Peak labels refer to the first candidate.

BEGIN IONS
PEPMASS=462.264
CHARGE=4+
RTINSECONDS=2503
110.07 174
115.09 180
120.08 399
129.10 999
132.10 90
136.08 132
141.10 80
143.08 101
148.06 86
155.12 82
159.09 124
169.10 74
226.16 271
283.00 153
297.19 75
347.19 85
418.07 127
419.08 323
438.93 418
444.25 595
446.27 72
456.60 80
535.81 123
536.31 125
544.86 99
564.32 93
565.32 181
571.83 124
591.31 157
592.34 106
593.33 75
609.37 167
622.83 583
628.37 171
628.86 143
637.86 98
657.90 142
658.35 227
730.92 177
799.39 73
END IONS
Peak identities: 148.06 -> y1; 347.19 -> y3; 444.25 -> y4; 591.31 -> y5; 730.92 -> y13^2; 564.32 -> b10^2; 628.37 -> b11^2; 628.86 -> y11-H2O^2; 297.19 -> internal PKA; 120.08 -> imm. F; 159.09 -> imm. W
Proposed peptide: KAWSVARLSQKFPKAE (probable, 90%)
Modifications: none | Calculated monoisotopic mass: 1845.0261 Da | Explained intensity: 28% | Cleavages seen: 6 of 15 | Source protein: Albumin (ALB, P02769) | Species: Bos taurus | Precursor neutral mass: 1845.027 Da | Order not fixed by the main ion series: K1-W3, S4-Q10, K14-A15

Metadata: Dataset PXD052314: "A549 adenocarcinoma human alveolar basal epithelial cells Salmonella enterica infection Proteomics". The study's record names Escherichia coli and Homo sapiens. Sample details: strain: A549; material: cells. Protease: none. The mass spectrometer used was Orbitrap Exploris 480, with HCD as the fragmentation method.